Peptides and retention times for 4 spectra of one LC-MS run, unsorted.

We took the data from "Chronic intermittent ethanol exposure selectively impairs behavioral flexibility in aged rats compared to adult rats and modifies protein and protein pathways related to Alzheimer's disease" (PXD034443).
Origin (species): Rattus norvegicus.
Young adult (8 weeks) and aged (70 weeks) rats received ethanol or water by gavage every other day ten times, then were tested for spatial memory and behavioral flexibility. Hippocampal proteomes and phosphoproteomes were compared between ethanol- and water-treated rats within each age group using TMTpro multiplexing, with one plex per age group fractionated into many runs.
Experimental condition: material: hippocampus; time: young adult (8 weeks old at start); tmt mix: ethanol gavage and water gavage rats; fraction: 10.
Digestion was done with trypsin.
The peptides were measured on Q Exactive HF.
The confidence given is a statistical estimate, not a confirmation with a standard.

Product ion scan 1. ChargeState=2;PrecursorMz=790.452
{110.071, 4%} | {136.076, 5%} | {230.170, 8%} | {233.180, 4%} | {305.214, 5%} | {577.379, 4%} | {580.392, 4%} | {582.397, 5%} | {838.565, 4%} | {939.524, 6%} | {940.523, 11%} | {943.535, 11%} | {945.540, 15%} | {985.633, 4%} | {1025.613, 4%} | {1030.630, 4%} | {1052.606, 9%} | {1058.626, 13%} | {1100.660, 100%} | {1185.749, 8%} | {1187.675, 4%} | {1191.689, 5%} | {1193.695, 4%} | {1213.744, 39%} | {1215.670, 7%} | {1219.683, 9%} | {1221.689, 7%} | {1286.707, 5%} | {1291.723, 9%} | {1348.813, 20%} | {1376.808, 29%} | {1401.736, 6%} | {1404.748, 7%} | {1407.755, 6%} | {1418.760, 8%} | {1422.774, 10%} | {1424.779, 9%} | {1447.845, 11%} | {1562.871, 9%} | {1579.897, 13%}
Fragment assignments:
b2 +(+304.21)-K(+304.21)T	838.565
b3 +F	985.633
b4 +D	1100.660
b5 +L	1213.744
b6 +Y	1376.808
b7 +A	1447.845
a5	1185.749
a6	1348.813
precursor	1579.897
Imm-Y	136.076
whole tag	305.214
Possible peptides:
- (+304.21)-K(+304.21)TFDLYAN, very likely, 95%
RT (min): 67.0

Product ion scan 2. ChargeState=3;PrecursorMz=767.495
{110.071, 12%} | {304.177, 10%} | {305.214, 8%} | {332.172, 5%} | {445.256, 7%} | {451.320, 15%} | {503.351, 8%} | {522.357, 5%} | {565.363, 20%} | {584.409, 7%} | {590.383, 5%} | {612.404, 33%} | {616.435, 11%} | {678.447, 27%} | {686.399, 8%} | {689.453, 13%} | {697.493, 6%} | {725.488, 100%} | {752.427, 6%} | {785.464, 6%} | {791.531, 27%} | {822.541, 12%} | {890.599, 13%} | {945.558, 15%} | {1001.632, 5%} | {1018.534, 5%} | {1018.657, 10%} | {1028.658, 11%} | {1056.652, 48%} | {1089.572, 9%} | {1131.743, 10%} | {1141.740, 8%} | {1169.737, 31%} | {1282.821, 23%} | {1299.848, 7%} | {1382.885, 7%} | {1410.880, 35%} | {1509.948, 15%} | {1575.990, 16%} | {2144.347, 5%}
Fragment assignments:
y1 +K(+304.21)	451.320
y2 +N	565.363
y3 +L	678.447
y4 +I	791.531
y5 +V	890.599
y6 +Q	1018.657
y7 +L	1131.743
y11	1575.990
b3 +(+304.21)-PPI	612.404
b4 +L	725.488
b5 +P	822.541
b7 +PH	1056.652
b8 +L	1169.737
b9 +L	1282.821
b10 +Q	1410.880
b11 +V	1509.948
y6-17	1001.632
a3	584.409
a4	697.493
a7	1028.658
a8	1141.740
a10	1382.885
internal PPH	332.172
internal LPPH	445.256
internal PPHLLQ	686.399
Imm-H	110.071
whole tag	305.214
Possible peptides:
- (+304.21)-PPILPPHLLQVILNK(+304.21), near certain, 99%
RT (min): 98.0

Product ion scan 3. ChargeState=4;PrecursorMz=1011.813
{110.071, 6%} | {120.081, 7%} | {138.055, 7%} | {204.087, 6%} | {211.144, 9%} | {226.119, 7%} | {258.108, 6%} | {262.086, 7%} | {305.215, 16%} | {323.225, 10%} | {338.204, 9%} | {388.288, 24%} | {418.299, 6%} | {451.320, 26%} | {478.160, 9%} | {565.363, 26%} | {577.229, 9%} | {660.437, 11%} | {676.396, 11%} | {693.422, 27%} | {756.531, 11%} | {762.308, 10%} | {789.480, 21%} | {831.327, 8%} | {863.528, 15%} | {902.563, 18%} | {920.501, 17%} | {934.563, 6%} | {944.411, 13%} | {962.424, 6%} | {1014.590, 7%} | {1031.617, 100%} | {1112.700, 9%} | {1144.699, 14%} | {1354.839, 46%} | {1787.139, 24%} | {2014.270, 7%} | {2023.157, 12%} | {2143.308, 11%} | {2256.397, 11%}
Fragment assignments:
y1 +K(+304.21)	451.320
y2 +N	565.363
y3 +Q	693.422
y5 +GI	863.528
y6 +A	934.563
y7 +P	1031.617
y8 +L	1144.699
y10 +PL	1354.839
y11 +K(+304.21)	1787.139
y13 +NL	2014.270
y14 +E	2143.308
y15 +I	2256.397
b2 +C(+57.02)T	262.086
b4 +SE	478.160
b5 +V	577.229
b7 +NA	762.308
b9 +SI	962.424
y3-17	676.396
y4-17	789.480
y7-17	1014.590
b8-18	831.327
b9-18	944.411
internal PL	211.144
internal PAG	226.119
internal QE	258.108
internal NLK(+304.21)	660.437
internal LK(+304.21)PL	756.531
whole tag	305.215
Possible peptides:
- C(+57.02)TSEVNASILQSQQEIIENLK(+304.21)PLLPAGIQNK(+304.21), near certain, 99%
RT (min): 99.0

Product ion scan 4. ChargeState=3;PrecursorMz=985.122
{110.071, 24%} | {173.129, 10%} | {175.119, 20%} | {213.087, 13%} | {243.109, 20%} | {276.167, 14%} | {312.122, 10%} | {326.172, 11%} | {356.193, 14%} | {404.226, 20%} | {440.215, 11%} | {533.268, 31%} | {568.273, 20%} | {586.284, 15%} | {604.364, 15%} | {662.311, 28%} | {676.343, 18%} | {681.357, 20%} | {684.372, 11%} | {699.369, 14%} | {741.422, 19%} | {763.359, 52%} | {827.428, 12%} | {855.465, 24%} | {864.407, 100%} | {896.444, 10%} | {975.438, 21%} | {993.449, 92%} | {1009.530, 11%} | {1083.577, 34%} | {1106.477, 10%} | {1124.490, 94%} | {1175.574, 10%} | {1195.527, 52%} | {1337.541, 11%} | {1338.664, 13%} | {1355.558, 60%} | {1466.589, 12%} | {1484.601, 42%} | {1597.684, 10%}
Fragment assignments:
y1 +R	175.119
y2 +T	276.167
y3 +Q	404.226
y4 +E	533.268
y5 +E	662.311
y6 +T	763.359
y7 +T	864.407
y8 +E	993.449
y9 +M	1124.490
y10 +A	1195.527
y11 +C(+57.02)	1355.558
y12 +E	1484.601
y13 +L	1597.684
b5	586.284
b6 +L	699.369
b7 +Q	827.428
y8-18	975.438
y9-18	1106.477
y11-18	1337.541
y12-18	1466.589
b2-18	213.087
b3-18	326.172
b4-18	440.215
b5-18	568.273
b6-18	681.357
b8-18	896.444
b9-18	1009.530
b12-18	1338.664
internal NQ	243.109
internal LNQ	356.193
Possible peptides:
- ETLNQLQSLQNSLEC(+57.02)AMETTEEQTR, near certain, 99%
RT (min): 96.3